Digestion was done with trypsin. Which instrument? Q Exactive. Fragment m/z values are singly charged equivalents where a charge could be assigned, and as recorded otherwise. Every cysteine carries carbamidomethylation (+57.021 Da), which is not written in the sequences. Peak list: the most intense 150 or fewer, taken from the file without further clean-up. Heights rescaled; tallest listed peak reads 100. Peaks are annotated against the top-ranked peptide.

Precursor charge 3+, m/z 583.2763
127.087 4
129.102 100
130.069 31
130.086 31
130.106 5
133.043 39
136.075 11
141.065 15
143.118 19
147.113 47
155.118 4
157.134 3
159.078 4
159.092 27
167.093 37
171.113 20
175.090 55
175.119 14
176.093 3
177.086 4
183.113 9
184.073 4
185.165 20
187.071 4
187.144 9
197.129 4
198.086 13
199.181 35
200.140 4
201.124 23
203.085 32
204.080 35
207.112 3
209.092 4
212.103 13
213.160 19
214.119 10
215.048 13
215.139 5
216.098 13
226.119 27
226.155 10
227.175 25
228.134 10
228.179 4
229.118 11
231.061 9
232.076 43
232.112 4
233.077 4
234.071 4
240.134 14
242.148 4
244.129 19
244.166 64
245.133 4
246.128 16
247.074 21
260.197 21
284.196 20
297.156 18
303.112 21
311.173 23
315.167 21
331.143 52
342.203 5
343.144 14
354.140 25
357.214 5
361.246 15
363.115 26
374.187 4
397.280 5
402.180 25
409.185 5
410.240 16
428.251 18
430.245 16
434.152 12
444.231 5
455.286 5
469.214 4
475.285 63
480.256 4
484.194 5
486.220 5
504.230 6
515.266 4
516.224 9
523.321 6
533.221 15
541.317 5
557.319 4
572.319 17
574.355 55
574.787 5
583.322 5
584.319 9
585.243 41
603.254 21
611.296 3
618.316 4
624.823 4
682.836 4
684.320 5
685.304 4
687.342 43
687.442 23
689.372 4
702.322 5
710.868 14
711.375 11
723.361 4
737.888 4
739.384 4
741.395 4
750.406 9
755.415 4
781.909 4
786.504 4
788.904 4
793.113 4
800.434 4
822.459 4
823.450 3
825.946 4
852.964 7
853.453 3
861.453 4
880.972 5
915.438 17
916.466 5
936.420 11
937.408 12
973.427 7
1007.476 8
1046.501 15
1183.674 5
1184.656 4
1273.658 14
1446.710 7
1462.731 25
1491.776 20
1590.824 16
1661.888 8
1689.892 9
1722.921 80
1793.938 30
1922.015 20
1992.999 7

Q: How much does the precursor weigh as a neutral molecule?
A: From (m/z − 1.00728) × 3 we get 1746.807 Da.

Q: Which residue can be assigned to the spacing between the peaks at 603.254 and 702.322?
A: Gap: 99.068 | Match: valine (V) | Residue mass: 99.068

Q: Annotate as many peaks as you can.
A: y1 +K 147.113; y2 +P 244.166; y3 +W 430.245; y5 +AA 572.319; y6 +D 687.342; y7 +I 800.434; y9 +MD 1046.501; b3 +CLQ 402.180; b4 +N 516.224; b5 +S 603.254; b6 +V 702.322; y1-H2O 129.102; y1-NH3 130.086; y2-H2O 226.155; y3-NH3 2+ 207.112; b5-H2O 585.243; b6-H2O 684.320; b6-NH3 685.304; a1 133.043; a2 246.128; a3 374.187; imm(W) 159.092; y1-H2O iso1 130.106

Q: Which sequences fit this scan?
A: CLQNSVMDIDAAWPK (prob. 99%)

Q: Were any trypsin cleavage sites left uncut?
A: Zero.

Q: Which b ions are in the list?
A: b3, b4, b5 and b6.

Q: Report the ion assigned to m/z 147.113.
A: The peak at m/z 147.113 is y1: the last residue (K), charge 1+.

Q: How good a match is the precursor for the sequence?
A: With a calculated m/z of 583.2763, the error comes to +0.1 ppm.